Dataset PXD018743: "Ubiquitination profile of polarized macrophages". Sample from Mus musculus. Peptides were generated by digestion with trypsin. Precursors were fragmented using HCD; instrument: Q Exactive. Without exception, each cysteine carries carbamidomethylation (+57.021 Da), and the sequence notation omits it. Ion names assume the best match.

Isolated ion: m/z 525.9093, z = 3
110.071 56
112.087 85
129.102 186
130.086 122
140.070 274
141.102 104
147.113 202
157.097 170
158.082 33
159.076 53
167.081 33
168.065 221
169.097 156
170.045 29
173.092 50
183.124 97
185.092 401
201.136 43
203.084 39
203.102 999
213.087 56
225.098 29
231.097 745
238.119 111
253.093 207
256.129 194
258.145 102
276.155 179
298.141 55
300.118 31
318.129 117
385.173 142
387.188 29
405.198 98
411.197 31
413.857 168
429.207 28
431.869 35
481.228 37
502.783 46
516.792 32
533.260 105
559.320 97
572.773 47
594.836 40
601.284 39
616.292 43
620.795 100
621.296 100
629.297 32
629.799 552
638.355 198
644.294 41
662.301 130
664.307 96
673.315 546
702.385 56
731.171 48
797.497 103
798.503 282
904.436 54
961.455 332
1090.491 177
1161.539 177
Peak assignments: y_1-H2O 129.102; y_1-NH3 130.086; internal-PA-CO 141.102; y_1 147.113; internal-SP-CO 157.097; internal-SP-H2O 167.081; internal-PA 169.097; internal-SP 185.092; y_3++ 203.102; b_2-H2O 213.087; b_2 231.097; internal-SPA-H2O 238.119; internal-SPA 256.129; y_2-H2O 258.145; y_2 276.155; internal-PAE 298.141; b_3-H2O 300.118; b_3 318.129; internal-ESPA 385.173; y_3-H2O 387.188; y_3 405.198; internal-EGK(+114.04)-H2O 411.197; internal-EGK(+114.04) 429.207; y_7++ 481.228; y_4 533.260; y_10-H2O++ 620.795; y_10-H2O++ iso1 621.296; y_10++ 629.799; y_5-H2O 644.294; y_5 662.301; y_11-H2O++ 664.307; y_11++ 673.315; y_6 904.436; y_7 961.455; y_8 1090.491; y_9 1161.539
Candidate: TESPAEGK(+114.04)EQEEK, secure, 99%
Modifications: a diglycine remnant of ubiquitin on K8; Formula: C63H102N18O29; Calculated monoisotopic mass: 1574.7060 Da; Mass error: +0.0 ppm; Matched intensity: 73%; Precursor neutral mass: 1574.706 Da; Order not shown by the fragments: T1-E2